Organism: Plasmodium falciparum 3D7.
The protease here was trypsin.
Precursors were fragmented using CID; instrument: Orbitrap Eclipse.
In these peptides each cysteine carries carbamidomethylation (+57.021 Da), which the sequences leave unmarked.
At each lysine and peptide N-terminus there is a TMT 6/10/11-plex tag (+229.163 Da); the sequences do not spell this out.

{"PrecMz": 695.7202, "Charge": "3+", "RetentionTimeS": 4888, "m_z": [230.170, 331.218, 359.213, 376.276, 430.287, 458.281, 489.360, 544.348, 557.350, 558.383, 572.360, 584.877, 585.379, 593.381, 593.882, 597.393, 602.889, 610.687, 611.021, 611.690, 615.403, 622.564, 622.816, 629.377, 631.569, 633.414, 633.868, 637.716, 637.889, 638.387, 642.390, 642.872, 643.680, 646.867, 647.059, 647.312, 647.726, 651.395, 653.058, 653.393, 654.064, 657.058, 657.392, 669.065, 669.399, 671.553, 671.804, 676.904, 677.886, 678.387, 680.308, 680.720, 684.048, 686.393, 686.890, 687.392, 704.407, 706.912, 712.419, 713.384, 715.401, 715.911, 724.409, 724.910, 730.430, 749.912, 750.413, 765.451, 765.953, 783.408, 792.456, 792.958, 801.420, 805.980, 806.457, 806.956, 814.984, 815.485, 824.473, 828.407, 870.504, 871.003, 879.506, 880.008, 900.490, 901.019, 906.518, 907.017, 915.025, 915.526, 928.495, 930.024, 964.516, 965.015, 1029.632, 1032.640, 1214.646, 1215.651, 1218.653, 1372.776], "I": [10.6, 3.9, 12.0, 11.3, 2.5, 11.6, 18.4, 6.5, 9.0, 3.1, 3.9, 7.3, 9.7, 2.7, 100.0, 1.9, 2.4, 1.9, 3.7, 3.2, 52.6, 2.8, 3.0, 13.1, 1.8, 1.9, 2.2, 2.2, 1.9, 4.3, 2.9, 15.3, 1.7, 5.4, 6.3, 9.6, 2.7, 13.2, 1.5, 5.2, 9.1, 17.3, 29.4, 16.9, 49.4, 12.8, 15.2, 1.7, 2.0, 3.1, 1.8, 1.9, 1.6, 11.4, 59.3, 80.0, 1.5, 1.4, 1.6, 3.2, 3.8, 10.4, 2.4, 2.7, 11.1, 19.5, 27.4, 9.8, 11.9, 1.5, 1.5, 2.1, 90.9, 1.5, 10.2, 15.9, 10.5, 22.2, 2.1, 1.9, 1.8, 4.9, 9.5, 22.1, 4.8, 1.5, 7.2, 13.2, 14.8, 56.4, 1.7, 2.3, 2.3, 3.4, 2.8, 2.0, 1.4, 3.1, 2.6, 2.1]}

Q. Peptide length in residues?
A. Residue count: 12.

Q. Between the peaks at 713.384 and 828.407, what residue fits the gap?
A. The gap amounts to 115.023; the matching residue is aspartate (D) at residue mass 115.027.

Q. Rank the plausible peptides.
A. EVVEDVKDGS[Phospho]LK
Conf.: 99%
Alternative assignments: none found

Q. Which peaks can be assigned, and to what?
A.
| m/z | ion |
|---|---|
| 376.276 | y1 +K |
| 489.360 | y2 +L |
| 713.384 | y4 +GS[Phospho] |
| 828.407 | y5 +D |
| 642.872 | y7 2+ +VK |
| 359.213 | b1 +E |
| 458.281 | b2 +V |
| 557.350 | b3 +V |
| 686.393 | b4 +E |
| 801.420 | b5 +D |
| 900.490 | b6 +V |
| 629.377 | b7 2+ +K |
| 1372.776 | b8 +D |
| 686.890 | b8 2+ |
| 715.401 | b9 2+ +G |
| 558.383 | y3-H3PO4 |
| 615.403 | y4-H3PO4 |
| 730.430 | y5-H3PO4 |
| 544.348 | y6-H3PO4 2+ |
| 593.882 | y7-H3PO4 2+ |
| 633.868 | y7-H2O 2+ |
| 651.395 | y8-H3PO4 2+ |
| 715.911 | y9-H3PO4 2+ |
| 765.451 | y10-H3PO4 2+ |
| 814.984 | y11-H3PO4 2+ |
| 783.408 | b5-H2O |
| 677.886 | b8-H2O 2+ |
| 749.912 | b10-H3PO4 2+ |
| 806.457 | b11-H3PO4 2+ |
| 331.218 | a1 |
| 430.287 | a2 |
| 572.360 | DVK internal |
| 687.392 | DVKD internal |
| 230.170 | cleaved tag |
| 678.387 | b8-H2O 2+ iso1 |
| 750.413 | b10-H3PO4 2+ iso1 |
| 765.953 | y10-H3PO4 2+ iso1 |
| 806.956 | b11-H3PO4 2+ iso1 |

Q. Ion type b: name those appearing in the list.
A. b1, b2, b3, b4, b5, b6, b7, b8 and b9.

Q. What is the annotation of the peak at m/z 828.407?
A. The peak at m/z 828.407 is the ion y5, which here means the last 5 residues (DGSLK), charge 1+.

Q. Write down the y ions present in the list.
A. y1, y2, y4, y5 and y7.

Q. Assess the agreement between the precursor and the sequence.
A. The deviation from the calculated m/z of 695.7198 is +0.6 ppm.